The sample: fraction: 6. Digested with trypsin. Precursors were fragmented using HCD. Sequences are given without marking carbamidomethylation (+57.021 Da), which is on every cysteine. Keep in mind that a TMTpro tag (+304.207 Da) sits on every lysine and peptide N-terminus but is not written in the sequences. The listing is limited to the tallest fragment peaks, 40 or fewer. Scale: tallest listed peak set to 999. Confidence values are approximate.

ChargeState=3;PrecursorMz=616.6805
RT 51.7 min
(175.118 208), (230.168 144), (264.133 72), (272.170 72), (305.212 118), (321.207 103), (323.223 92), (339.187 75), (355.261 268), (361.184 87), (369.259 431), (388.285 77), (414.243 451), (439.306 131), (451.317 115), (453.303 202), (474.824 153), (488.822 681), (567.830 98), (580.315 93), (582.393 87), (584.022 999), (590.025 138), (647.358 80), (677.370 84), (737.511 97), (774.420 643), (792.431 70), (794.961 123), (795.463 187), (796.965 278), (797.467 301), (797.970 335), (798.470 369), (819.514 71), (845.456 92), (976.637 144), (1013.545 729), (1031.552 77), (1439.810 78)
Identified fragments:
mz,ion
175.12,y1 +R
414.24,y4 +PAA
737.51,b1 +K
369.26,b1++
453.30,b3++ +PA
976.64,b4 +A
488.82,b4++
580.32,y6-H3PO4
677.37,y7-H3PO4
339.19,y7-H3PO4++
774.42,y8-H3PO4
845.46,y9-H3PO4
1013.55,y11-H3PO4
584.02,prec-H3PO4+++
305.21,tag ion
What it could be: {"KPAAPPPS[Phospho]PAAR": "98%"}
PTMs: phosphorylation on S8 | Calculated mass: 1847.0316 Da | Precursor error: -6.4 ppm | Matched intensity: 58% | Bonds covered: 5 of 11 | Observed mass: 1847.020 Da